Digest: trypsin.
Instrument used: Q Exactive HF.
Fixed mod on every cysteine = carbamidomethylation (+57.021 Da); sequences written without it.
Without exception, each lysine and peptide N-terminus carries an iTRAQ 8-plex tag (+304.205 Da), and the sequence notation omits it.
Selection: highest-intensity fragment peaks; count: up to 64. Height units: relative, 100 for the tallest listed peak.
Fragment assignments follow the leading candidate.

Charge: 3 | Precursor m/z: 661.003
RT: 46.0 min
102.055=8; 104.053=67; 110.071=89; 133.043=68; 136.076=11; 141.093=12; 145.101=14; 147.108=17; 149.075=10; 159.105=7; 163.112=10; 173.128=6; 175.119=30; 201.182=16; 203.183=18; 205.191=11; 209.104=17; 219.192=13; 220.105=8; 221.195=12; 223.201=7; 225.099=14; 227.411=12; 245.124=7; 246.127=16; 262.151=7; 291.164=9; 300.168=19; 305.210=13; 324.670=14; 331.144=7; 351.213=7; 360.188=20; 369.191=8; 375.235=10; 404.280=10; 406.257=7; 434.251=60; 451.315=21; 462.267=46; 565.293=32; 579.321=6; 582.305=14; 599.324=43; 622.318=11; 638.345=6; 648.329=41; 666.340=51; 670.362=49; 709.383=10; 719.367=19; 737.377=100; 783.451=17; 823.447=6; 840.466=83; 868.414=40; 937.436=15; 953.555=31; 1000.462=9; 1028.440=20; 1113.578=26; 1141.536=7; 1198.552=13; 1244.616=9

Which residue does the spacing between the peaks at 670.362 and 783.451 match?
The peaks are 113.089 apart, matching leucine or isoleucine (L/I) with residue mass 113.084.

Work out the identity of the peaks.
y1 175.119
y2 262.151
y3 375.235
y4 462.267
y5 599.324
y5++ 300.168
y6 670.362
y7 783.451
y8 840.466
y9 953.555
y10 1113.578
y11 1244.616
b1 434.251
b2 565.293
b3 666.340
b4 737.377
b5 868.414
b6 1028.440
b7 1141.536
b8 1198.552
y2-NH3 245.124
y5-NH3 582.305
y5-H2O++ 291.164
y8-NH3 823.447
b3-H2O 648.329
b4-H2O 719.367
a1 406.257
a3 638.345
a4 709.383
internal AH 209.104
internal HS 225.099
internal CLG 331.144
imm E 102.055
imm M 104.053
imm H 110.071
imm C(cam) 133.043
cleaved tag 305.210

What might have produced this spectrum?
EMTAMCLGLAHSLSR [secure, 99%]

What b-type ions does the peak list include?
b1, b2, b3, b4, b5, b6, b7 and b8.

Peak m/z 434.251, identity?
The peak at m/z 434.251 is assigned to b1, which represents the first residue (E), charge 1+.

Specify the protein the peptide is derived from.
Nucleolar protein 58 (NOP58, A0A452G1J7), residues 134 to 148 (shared; other genes: 1).

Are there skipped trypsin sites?
None were missed.